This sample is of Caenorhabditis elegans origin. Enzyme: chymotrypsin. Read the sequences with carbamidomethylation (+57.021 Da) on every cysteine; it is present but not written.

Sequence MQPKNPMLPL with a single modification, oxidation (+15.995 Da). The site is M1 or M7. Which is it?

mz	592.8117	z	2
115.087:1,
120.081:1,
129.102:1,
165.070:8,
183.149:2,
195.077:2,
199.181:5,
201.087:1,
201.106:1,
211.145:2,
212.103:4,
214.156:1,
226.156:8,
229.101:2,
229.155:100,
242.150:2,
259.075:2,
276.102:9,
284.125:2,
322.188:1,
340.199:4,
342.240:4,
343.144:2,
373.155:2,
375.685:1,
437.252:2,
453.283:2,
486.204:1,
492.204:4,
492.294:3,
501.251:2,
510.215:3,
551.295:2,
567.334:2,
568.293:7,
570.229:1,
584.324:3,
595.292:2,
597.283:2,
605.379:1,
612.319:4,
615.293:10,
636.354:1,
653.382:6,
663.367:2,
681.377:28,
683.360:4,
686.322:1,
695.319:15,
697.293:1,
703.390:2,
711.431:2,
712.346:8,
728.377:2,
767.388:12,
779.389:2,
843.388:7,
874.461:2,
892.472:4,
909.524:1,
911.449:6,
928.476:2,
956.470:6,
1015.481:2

Judged by b2 at 276.102, b5 at 615.293 and b6 at 712.346, the fit is to M1 and not to M7. The modification sits at M1, so the peptide is M(ox)QPKNPMLPL.

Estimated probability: 99%
Peak labels: y2 (229.155), y3 (342.240), y8 (909.524), b2 (276.102), b3 (373.155), b4 (501.251), b5 (615.293), b6 (712.346), b7 (843.388), b8 (956.470), y2-H2O (211.145), b2-CH4SO (212.103), b2-NH3 (259.075), b4-CH4SO (437.252), b5-CH4SO (551.295), b5-H2O (597.283), b6-NH3 (695.319), b7-CH4SO (779.389), b8-CH4SO (892.472), a8 (928.476), PM-CO internal (201.106), PK internal (226.156), PM internal (229.101), PKN internal (340.199), NPM internal (343.144), PKNPM internal (568.293), PKNPML internal (681.377)